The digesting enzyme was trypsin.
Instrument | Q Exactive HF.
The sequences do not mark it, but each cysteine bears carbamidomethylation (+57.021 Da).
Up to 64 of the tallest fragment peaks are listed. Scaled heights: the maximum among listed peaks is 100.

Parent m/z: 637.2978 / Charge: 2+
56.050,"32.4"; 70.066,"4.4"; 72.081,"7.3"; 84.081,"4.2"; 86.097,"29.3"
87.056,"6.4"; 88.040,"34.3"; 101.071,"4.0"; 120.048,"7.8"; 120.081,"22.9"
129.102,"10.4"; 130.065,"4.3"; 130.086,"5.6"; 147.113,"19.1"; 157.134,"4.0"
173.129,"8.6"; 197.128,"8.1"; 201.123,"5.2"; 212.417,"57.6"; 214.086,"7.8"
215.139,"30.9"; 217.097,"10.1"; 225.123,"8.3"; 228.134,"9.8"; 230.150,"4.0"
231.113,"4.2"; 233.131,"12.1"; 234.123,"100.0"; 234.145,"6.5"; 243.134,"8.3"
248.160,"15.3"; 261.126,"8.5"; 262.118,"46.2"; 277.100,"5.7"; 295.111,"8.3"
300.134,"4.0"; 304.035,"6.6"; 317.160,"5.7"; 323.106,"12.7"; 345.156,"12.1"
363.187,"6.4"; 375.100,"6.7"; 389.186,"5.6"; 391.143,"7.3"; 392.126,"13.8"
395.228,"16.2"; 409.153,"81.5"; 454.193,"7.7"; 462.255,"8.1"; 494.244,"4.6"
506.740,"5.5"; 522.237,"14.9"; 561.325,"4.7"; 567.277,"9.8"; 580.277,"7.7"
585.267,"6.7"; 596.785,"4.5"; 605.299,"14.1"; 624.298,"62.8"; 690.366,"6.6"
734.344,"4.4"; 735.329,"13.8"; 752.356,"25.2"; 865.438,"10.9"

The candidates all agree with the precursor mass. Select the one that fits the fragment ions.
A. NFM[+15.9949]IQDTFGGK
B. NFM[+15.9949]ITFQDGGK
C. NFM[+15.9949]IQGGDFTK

C - NFM[+15.9949]IQGGDFTK.

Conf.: confident
Peak labels: 234.123 [a(2)], 409.153 [b(3)], 624.298 [y(6)], 262.118 [b(2)], 88.040 [imm D], 86.097 [imm L/I], 752.356 [y(7)], 120.081 [imm F], 147.113 [y(1)], 395.228 [y(3)], 248.160 [y(2)], 522.237 [b(4)], 605.299 [precursor-CH4SO²⁺], 735.329 [y(7)-NH3], 392.126 [b(3)-NH3], 345.156 [b(3)-CH4SO], 233.131 [int. M[+15.9949]I-CO], 865.438 [y(8)], 129.102 [y(1)-H2O], 567.277 [y(5)], 261.126 [int. M[+15.9949]I], 295.111 [int. FM[+15.9949]], 580.277 [y(10)²⁺], 391.143 [b(3)-H2O], 87.056 [a(1)], 389.186 [int. M[+15.9949]IQ], 130.086 [y(1)-NH3], 506.740 [y(9)²⁺], 494.244 [a(4)], 734.344 [y(7)-H2O], 84.081 [imm K-NH3], 101.071 [imm Q], 230.150 [y(2)-H2O]
Likely interfering peptide: EIDGGLEVVESK, 2+, precursor 637.83. Ions: 234.145 [y(2)], 243.134 [b(2)], 363.187 [y(3)], 462.255 [y(4)], 561.325 [y(5)], 690.366 [y(6)]